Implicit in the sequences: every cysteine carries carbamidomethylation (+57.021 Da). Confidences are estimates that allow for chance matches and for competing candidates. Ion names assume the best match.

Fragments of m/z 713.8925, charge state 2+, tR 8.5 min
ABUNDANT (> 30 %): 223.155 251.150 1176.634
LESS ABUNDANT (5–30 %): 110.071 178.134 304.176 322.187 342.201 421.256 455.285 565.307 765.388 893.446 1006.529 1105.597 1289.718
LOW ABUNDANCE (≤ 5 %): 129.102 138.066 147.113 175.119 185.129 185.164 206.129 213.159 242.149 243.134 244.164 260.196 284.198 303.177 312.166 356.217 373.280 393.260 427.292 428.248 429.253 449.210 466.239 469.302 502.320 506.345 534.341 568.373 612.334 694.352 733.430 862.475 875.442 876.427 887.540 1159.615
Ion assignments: imm(H) (110.071) | y1 (175.119) | internal IA (185.129) | internal VL-CO (185.164) | internal VL (213.159) | a2 (223.155) | internal LQ (242.149) | b2 (251.150) | internal IAV (284.198) | y3 (303.177) | b3-H2O (304.176) | b3 (322.187) | a4 (393.260) | b4 (421.256) | y4-NH3 (449.210) | y4 (466.239) | a5 (506.345) | b5 (534.341) | y5 (565.307) | y6 (694.352) | b7 (733.430) | y7 (765.388) | b8 (862.475) | y8-H2O (875.442) | y8-NH3 (876.427) | y8 (893.446) | y9 (1006.529) | y10 (1105.597) | y11-NH3 (1159.615) | y11 (1176.634) | y12 (1289.718)
Likeliest peptide: HIAVLQAEVYGAR (almost certain)
PTMs: none; Molecular formula: C64H103N19O18; Mass error: -1.7 ppm; Intensity explained: 86%; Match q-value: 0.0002; Neutral mass: 1425.770 Da

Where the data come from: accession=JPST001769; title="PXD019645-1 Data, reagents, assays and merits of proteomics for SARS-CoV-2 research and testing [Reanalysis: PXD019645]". enzyme=trypsin. Mass spectrometer: Orbitrap Fusion Lumos.